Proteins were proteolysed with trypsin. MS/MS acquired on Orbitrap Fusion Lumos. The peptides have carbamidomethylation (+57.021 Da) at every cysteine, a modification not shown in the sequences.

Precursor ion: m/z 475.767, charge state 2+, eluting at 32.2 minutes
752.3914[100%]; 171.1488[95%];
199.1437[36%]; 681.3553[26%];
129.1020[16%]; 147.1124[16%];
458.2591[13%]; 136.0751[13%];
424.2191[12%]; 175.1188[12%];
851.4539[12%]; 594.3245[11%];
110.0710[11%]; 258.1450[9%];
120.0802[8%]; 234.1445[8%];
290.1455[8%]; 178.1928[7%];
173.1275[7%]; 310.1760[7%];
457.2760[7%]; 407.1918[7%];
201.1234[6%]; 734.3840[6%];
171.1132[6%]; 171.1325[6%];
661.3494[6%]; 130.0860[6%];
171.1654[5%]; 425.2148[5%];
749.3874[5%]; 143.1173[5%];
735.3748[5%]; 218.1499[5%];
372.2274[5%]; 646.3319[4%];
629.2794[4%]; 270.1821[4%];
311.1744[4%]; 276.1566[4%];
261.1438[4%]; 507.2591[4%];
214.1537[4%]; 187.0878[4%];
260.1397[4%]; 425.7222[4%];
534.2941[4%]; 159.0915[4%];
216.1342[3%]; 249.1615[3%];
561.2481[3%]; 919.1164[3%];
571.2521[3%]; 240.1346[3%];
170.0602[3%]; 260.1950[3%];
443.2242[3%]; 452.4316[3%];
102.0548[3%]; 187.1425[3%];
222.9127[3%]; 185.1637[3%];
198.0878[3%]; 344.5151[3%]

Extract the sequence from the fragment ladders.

Precursor record: m/z 475.767 | charge 2+ | neutral mass 949.519 Da.

The y ions, taken from the C-terminus, build up from water plus a proton (19.018):
y1 147.1124: +128.0946 = K
y2 310.1760: +163.0636 = Y
y3 424.2191: +114.0431 = N
y5 594.3245: +170.1054 = possibly A + V, or G + L/I
y6 681.3553: +87.0308 = S
y7 752.3914: +71.0361 = A
y8 851.4539: +99.0625 = V
Subtracting the last y ion from MH+: 99.07 = V

From a start of one proton (1.007), the b ions read from the N-terminal end:
b2 199.1437: +198.1364 = perhaps V + V
b3 270.1821: +71.0384 = A

What the steps support is VVAS{170.1054}NYK; they leave the rest open.

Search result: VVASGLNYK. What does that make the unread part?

170.1054 Da is GL, whose residues add up to 170.106.
The whole peptide comes to 949.523 Da, against 949.519 measured.

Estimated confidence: 0.99
Peak labels:
y_1 147.11
y_2 310.18
y_3 424.22
y_5 594.32
y_6 681.36
y_7 752.39
y_8 851.45
b_2 199.14
b_3 270.18
y_1-H2O 129.10
y_1-NH3 130.09
y_3-NH3 407.19
y_7-H2O 734.38
a_2 171.15
int. VA-CO 143.12
int. VA 171.11
int. VAS-H2O 240.13
int. VAS 258.15
Y immonium 136.08